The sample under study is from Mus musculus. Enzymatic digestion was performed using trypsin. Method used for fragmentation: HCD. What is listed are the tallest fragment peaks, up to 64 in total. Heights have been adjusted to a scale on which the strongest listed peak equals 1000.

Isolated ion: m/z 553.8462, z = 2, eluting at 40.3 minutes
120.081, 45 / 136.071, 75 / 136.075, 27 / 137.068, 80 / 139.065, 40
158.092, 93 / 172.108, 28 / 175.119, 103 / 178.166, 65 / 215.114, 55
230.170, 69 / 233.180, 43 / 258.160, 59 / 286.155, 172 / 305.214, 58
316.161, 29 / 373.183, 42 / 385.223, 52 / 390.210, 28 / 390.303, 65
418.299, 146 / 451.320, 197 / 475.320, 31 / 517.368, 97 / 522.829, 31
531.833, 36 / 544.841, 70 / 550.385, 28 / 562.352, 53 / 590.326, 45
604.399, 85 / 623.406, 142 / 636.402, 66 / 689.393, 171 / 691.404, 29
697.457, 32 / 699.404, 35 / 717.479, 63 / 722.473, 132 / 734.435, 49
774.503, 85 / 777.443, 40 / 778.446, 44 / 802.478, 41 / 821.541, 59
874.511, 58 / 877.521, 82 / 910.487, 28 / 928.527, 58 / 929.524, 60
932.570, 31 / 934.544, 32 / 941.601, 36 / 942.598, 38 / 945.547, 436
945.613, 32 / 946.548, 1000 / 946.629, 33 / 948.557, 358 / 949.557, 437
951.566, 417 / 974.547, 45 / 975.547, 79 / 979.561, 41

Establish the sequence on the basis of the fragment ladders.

The precursor, m/z 553.8462 with charge state 2+, has neutral mass 1105.678 Da.

y ladder from the C-terminus, baseline water + proton = 19.018:
y1 175.119: +156.101 = R
y(n) 390.210: +215.091 = tentatively N + T, or Q + S, order unknown
y(n) 590.326: +200.116 = tentatively L/I + S, or T + V, order unknown
y(n) 689.393: +99.067 = V
Interval from the last y ion to the full peptide (MH+): 417.29 = L/I with the terminal +304.21

From a start of one proton (1.007), the b ions read from the N-terminal end:
b1 418.299: +417.292 = L/I with the terminal +304.21
b2 517.368: +99.069 = V
b3 604.399: +87.031 = S
b4 717.479: +113.080 = L/I
b5 774.503: +57.024 = G
b7 932.570: +158.067 = tentatively A + S, or G + T, order unknown
Remainder from the last b ion to MH+ minus water: 156.10 = R

Sequence with mass gaps: (+304.21)-LVSLG[158.067 Da]R. L stands for leucine or isoleucine, which have the same mass.

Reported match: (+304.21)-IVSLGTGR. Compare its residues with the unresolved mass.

158.067: TG, 158.069 by calculation
The whole peptide comes to 1105.678 Da, against 1105.678 measured.

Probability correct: 99%
Identified fragments: 158.09 [y1-NH3] | 175.12 [y1] | 215.11 [y2-NH3] | 305.21 [tag ion] | 316.16 [y3-NH3] | 373.18 [y4-NH3] | 390.21 [y4] | 390.30 [a1] | 418.30 [b1] | 517.37 [b2] | 544.84 [precursor-H2O²⁺] | 590.33 [y6] | 604.40 [b3] | 689.39 [y7] | 717.48 [b4] | 774.50 [b5] | 932.57 [b7]